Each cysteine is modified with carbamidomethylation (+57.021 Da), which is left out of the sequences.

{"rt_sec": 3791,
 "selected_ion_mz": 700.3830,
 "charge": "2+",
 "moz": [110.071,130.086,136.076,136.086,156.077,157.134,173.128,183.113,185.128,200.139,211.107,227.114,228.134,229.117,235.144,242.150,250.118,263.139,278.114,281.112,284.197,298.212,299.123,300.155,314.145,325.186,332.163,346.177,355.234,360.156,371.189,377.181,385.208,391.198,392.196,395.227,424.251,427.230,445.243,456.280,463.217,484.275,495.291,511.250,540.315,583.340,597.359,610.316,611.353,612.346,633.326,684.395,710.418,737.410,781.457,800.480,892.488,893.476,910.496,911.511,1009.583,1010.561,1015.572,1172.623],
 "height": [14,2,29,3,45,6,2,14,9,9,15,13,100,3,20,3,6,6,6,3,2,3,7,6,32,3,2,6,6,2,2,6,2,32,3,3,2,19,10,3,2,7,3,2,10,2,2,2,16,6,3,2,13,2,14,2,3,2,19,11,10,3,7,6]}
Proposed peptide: LNYVEAVALISAH
Est. probability: 99%
Other contenders: -
Chemical formula: C64H102N16O19 | Mass error: +0.5 ppm | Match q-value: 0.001 | From protein: Urease subunit alpha (ureA, P14916) | Location: 30-42 | Organism: Helicobacter pylori | Measured neutral mass: 1398.751 Da | Residues whose order the peaks leave open: L1-N2
Fragment annotation: y1 156.077; y2 227.114; y3 314.145; y4 427.230; y5 540.315; y6 611.353; y7 710.418; y8 781.457; y9 910.496; y11 1172.623; b2 228.134; b3 391.198; y9-H2O 892.488; b2-NH3 211.107; a2 200.139; int. AL-CO 157.134; int. AL 185.128; int. VE 229.117; int. YV-CO 235.144; int. AVA 242.150; int. NY-CO 250.118; int. YV 263.139; int. NY 278.114; int. VAL 284.197; int. ALI 298.212; int. VEA 300.155; int. AVAL 355.234; int. EAVA 371.189; int. NYV 377.181; int. YVEA 463.217; Imm-H 110.071; Imm-Y 136.076

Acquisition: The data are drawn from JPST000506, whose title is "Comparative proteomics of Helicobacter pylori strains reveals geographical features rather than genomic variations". The peptides come from proteins digested with trypsin.